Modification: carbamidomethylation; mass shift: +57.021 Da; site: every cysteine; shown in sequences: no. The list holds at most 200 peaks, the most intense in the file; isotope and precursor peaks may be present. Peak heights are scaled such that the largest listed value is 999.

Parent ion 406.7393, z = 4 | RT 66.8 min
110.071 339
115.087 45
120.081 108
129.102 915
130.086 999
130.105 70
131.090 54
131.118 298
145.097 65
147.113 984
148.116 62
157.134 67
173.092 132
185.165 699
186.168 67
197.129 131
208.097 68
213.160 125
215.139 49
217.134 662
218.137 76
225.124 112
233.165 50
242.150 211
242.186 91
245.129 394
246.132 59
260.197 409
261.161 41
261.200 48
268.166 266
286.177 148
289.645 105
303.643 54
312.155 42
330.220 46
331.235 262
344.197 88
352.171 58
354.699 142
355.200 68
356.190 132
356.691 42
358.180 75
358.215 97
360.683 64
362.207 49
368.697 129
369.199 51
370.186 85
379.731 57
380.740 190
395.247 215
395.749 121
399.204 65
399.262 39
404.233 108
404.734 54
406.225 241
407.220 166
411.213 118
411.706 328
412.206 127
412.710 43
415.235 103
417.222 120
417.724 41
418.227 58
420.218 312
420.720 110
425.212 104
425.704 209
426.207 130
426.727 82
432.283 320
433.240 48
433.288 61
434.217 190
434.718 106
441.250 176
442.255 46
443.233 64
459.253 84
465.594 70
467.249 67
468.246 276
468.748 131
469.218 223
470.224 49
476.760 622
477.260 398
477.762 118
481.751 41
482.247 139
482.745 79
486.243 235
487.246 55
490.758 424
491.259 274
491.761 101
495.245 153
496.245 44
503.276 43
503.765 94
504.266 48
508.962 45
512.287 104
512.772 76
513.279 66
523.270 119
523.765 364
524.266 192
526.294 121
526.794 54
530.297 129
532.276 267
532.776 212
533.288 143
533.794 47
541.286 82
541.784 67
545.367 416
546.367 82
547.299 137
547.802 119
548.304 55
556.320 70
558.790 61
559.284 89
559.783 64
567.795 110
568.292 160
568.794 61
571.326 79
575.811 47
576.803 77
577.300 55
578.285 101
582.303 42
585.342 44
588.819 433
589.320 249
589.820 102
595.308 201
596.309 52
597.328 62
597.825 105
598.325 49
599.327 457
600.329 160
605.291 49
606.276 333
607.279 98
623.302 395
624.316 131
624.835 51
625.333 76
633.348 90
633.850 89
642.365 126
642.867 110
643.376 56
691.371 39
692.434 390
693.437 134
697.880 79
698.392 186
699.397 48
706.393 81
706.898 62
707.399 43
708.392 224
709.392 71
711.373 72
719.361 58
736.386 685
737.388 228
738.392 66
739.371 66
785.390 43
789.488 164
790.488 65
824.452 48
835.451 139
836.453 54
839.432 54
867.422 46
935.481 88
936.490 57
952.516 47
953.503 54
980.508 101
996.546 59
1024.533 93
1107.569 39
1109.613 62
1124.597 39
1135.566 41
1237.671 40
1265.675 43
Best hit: VLQNSRHPFLTALK (99%)
Calculated mass: 1622.9257 Da | Error: +1.5 ppm | Source protein: RAC-alpha serine/threonine-protein kinase (AKT1, P31749) | Residues: 201-214 | Species: Homo sapiens
Assignments:
147.113 y(1)
260.197 y(2)
331.235 y(3)
432.283 y(4)
545.367 y(5)
692.434 y(6)
789.488 y(7)
395.247 y(7) 2+
585.342 y(10) 2+
642.365 y(11) 2+
706.393 y(12) 2+
508.962 y(13) 3+
213.160 b(2)
698.392 b(6)
835.451 b(7)
129.102 y(1)-H2O
130.086 y(1)-NH3
242.186 y(2)-H2O
697.880 y(12)-NH3 2+
185.165 a(2)
268.166 internal LTA-H2O
286.177 internal LTA
344.197 internal FLT-H2O
356.190 internal LQN
358.215 internal PFL
362.207 internal FLT
399.262 internal LTAL
486.243 internal QNSR
495.245 internal NSRH
530.297 internal PFLTA
110.071 immonium H
120.081 immonium F
130.105 y(1)-H2O 13C
131.090 y(1)-NH3 13C
148.116 y(1) 13C
186.168 a(2) 13C
261.200 y(2) 13C
395.749 y(7) 2+ 13C
433.288 y(4) 13C
487.246 internal QNSR 13C
496.245 internal NSRH 13C
546.367 y(5) 13C
642.867 y(11) 2+ 13C
693.437 y(6) 13C
699.397 b(6) 13C
706.898 y(12) 2+ 13C
707.399 y(12) 2+ 13C2
790.488 y(7) 13C
836.453 b(7) 13C

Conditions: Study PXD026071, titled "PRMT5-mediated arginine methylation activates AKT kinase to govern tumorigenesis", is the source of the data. Sampled organism(s): Homo sapiens. HA-AKT1 immunoprecipitated from transfected HEK293T cells, SDS-PAGE band excised, trypsin digested; EASY nLC 1200, C18 50 cm column, 180 min gradient; Orbitrap Fusion Lumos DDA with HCD; MaxQuant search. The sample: strain: HEK293T; material: cells; genotype: HA-AKT1 overexpression; time: 48 h post transfection; extract: HA immunoprecipitation, AKT1 gel band. Enzyme used for proteolysis: trypsin. Data were collected with HCD fragmentation on Orbitrap Fusion Lumos.